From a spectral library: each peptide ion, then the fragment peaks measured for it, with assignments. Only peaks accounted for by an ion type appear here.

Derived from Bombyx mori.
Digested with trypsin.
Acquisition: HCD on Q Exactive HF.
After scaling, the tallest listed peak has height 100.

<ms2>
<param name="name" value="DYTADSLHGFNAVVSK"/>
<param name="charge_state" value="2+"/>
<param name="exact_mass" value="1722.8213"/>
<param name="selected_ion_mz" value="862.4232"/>
<mzs>129.103 130.087 136.076 147.113 216.135 234.146 251.103 279.098 333.214 362.136 380.146 723.375 821.454 853.416 903.387 958.514 1107.478 1158.631 1221.518 1273.658 1292.558 1391.622 1490.695</mzs>
<intensities>69 28 44 46 22 100 71 31 48 21 21 15 47 17 25 56 15 19 19 18 61 48 24</intensities>
<assignment>"y1-H2O" "y1-NH3" "Imm-Y" "y1" "y2-H2O" "y2" "a2" "b2" "y3" "b3-H2O" "b3" "y14^2" "y8" "precursor-H2O^2" "b8" "y9" "b10" "y11" "b11" "y12" "b12" "b13" "b14"</assignment>
</ms2>
Confidence: secure, 99%